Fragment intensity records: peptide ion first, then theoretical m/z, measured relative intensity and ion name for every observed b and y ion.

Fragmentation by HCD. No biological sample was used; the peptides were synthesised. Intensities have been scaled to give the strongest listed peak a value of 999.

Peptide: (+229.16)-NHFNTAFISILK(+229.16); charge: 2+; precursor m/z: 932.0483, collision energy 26
344.213 (390) = b1, 376.276 (809) = y1, 481.272 (450) = b2, 489.360 (749) = y2, 628.340 (360) = b3, 689.476 (939) = y4, 742.383 (480) = b4, 802.560 (440) = y5, 843.431 (460) = b5, 914.468 (889) = b6,
949.628 (549) = y6, 1020.665 (599) = y7, 1061.537 (619) = b7, 1121.713 (340) = y8, 1174.621 (789) = b8, 1235.756 (839) = y9, 1374.737 (470) = b10, 1382.824 (769) = y10, 1487.821 (999) = b11, 1519.883 (400) = y11

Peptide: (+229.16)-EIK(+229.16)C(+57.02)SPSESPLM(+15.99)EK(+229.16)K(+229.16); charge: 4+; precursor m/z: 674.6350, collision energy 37
359.213 (380) = b1, 367.270 (320) = y2 2+, 376.276 (320) = y1, 415.281 (260) = b3 2+, 431.792 (180) = y3 2+, 472.297 (160) = b2, 495.296 (360) = b4 2+, 505.309 (80) = y4 2+, 538.812 (999) = b5 2+, 610.378 (220) = y6 2+,
630.855 (320) = b7 2+, 653.894 (180) = y7 2+, 695.376 (839) = b8 2+, 718.415 (60) = y8 2+, 733.534 (80) = y2, 738.892 (919) = b9 2+, 742.081 (60) = y13 3+, 761.931 (60) = y9 2+, 774.088 (100) = b14 3+, 779.776 (80) = y14 3+,
787.418 (60) = b10 2+, 810.458 (340) = y10 2+, 829.555 (20) = b3, 843.960 (240) = b11 2+, 853.974 (60) = y11 2+, 862.576 (100) = y3, 933.989 (60) = y12 2+, 1009.612 (40) = y4, 1076.617 (100) = b5, 1160.628 (460) = b14 2+,
1219.748 (40) = y6, 1389.745 (80) = b8, 1476.777 (80) = b9

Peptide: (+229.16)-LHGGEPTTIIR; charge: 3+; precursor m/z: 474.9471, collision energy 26
175.119 (90) = y1, 240.660 (130) = b2 2+, 269.171 (90) = b3 2+, 288.203 (40) = y2, 297.682 (210) = b4 2+, 343.254 (40) = b1, 350.721 (849) = y6 2+, 362.203 (999) = b5 2+, 401.287 (50) = y3, 410.729 (160) = b6 2+,
461.253 (80) = b7 2+, 480.313 (170) = b2, 502.335 (160) = y4, 511.777 (10) = b8 2+, 537.335 (20) = b3, 594.356 (60) = b4, 603.382 (140) = y5, 700.435 (539) = y6, 723.399 (370) = b5, 829.478 (30) = y7,
886.499 (20) = y8, 943.521 (30) = y9

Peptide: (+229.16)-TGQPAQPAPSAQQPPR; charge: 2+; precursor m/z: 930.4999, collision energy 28
272.172 (50) = y2, 331.218 (150) = b1, 369.224 (270) = y3, 388.239 (90) = b2, 497.283 (50) = y4, 516.298 (999) = b3, 672.855 (70) = y13 2+, 684.388 (180) = b5, 765.395 (30) = y15 2+, 812.446 (879) = b6,
880.464 (210) = y8, 909.499 (70) = b7, 951.501 (30) = y9, 980.536 (220) = b8, 1048.553 (709) = y10, 1176.612 (90) = y11, 1344.702 (370) = y13, 1491.775 (60) = b13

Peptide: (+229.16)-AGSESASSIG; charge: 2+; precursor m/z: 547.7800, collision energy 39
189.123 (250) = y2, 301.207 (73) = b1, 358.229 (42) = b2, 445.261 (156) = b3, 574.303 (666) = b4, 661.335 (999) = b5, 732.373 (531) = b6, 819.405 (395) = b7, 906.437 (375) = b8

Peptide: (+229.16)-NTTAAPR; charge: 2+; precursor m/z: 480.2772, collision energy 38
175.119 (400) = y1, 272.172 (220) = y2, 343.209 (60) = y3, 344.213 (240) = b1, 414.246 (110) = y4, 445.261 (130) = b2, 515.294 (100) = y5, 546.308 (340) = b3, 616.341 (200) = y6, 617.346 (999) = b4,
688.383 (779) = b5

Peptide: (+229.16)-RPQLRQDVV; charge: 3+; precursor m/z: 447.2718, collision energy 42
118.086 (555) = y1, 193.639 (296) = b1 2+, 306.195 (259) = b3 2+, 362.737 (222) = b4 2+, 386.271 (259) = b1, 440.788 (999) = b5 2+, 483.324 (333) = b2, 504.817 (185) = b6 2+, 562.330 (148) = b7 2+, 724.467 (148) = b4,
729.425 (74) = y6, 954.537 (259) = y8

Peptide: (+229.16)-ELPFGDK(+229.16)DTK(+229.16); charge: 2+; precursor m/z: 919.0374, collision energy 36
359.213 (999) = b1, 376.276 (110) = y1, 472.297 (929) = b2, 477.323 (709) = y2, 680.879 (400) = b8 2+, 683.393 (829) = y8 2+, 739.935 (509) = y9 2+, 888.466 (480) = b6, 949.608 (460) = y4, 1121.657 (70) = y6,
1360.751 (400) = b8, 1365.778 (859) = y8, 1478.862 (110) = y9

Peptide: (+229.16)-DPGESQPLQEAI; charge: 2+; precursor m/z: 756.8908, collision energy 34
132.102 (80) = y1, 203.139 (50) = y2, 332.182 (20) = y3, 345.197 (260) = b1, 460.240 (30) = y4, 499.271 (20) = b3, 628.314 (220) = b4, 670.377 (90) = y6, 715.346 (140) = b5, 843.405 (999) = b6,
940.457 (50) = b7, 1053.541 (210) = b8, 1181.600 (50) = b9

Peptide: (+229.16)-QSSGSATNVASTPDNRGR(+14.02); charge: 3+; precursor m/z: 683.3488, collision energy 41
189.135 (170) = y1, 246.156 (80) = y2, 258.654 (999) = y4 2+, 358.229 (250) = b1, 364.694 (180) = y6 2+, 445.261 (150) = b2, 458.733 (110) = y8 2+, 516.300 (280) = y4, 532.293 (140) = b3, 589.314 (280) = b4,
676.346 (559) = b5, 728.380 (70) = y6, 747.383 (420) = b6, 845.909 (120) = y17 2+, 848.431 (330) = b7, 916.460 (80) = y8, 962.474 (579) = b8, 1061.542 (110) = b9

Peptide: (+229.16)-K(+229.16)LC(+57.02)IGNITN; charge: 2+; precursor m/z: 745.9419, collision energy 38
133.061 (60) = y1, 234.108 (100) = y2, 487.317 (90) = b4 2+, 515.828 (250) = b5 2+, 572.849 (999) = b6 2+, 587.428 (80) = b1, 629.391 (130) = b7 2+, 679.915 (40) = b8 2+, 700.512 (30) = b2, 860.543 (30) = b3,
973.627 (20) = b4, 1030.648 (20) = b5, 1144.691 (90) = b6

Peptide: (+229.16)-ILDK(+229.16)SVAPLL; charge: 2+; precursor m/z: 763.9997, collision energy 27
245.186 (20) = y2, 342.239 (270) = y3, 343.254 (110) = b1, 413.276 (90) = y4, 456.338 (40) = b2, 508.331 (40) = b5 2+, 557.865 (250) = b6 2+, 571.365 (170) = b3, 592.876 (30) = y9 2+, 593.384 (999) = b7 2+,
641.910 (80) = b8 2+, 698.452 (420) = b9 2+, 956.634 (70) = y7, 1071.661 (20) = y8, 1114.724 (40) = b6, 1184.745 (30) = y9, 1185.761 (120) = b7

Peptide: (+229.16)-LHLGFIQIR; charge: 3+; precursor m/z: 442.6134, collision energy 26
175.119 (70) = y1, 240.660 (430) = b2 2+, 265.176 (40) = y4 2+, 288.203 (60) = y2, 297.202 (190) = b3 2+, 325.713 (470) = b4 2+, 338.711 (40) = y5 2+, 343.254 (170) = b1, 399.247 (200) = b5 2+, 416.262 (290) = y3,
423.763 (70) = y7 2+, 455.789 (40) = b6 2+, 480.313 (999) = b2, 492.293 (10) = y8 2+, 519.819 (40) = b7 2+, 529.346 (270) = y4, 593.397 (20) = b3, 650.419 (60) = b4, 676.414 (200) = y5, 733.436 (599) = y6,
797.487 (30) = b5, 846.520 (60) = y7

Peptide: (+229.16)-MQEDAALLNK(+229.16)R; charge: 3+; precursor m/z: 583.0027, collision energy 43
175.119 (579) = y1, 266.692 (40) = y2 2+, 323.714 (40) = y3 2+, 361.211 (460) = b1, 380.256 (70) = y4 2+, 436.798 (80) = y5 2+, 472.316 (150) = y6 2+, 489.269 (310) = b2, 507.835 (899) = y7 2+, 532.377 (70) = y2,
565.348 (120) = y8 2+, 618.312 (190) = b3, 629.869 (70) = y9 2+, 646.420 (90) = y3, 693.899 (220) = y10 2+, 733.339 (999) = b4, 759.504 (100) = y4, 786.945 (180) = b10 2+, 804.376 (579) = b5, 872.588 (70) = y5,
875.413 (679) = b6, 943.625 (90) = y6, 988.497 (180) = b7, 1014.662 (100) = y7, 1101.581 (30) = b8, 1129.689 (60) = y8, 1215.624 (50) = b9, 1258.732 (60) = y9, 1386.790 (30) = y10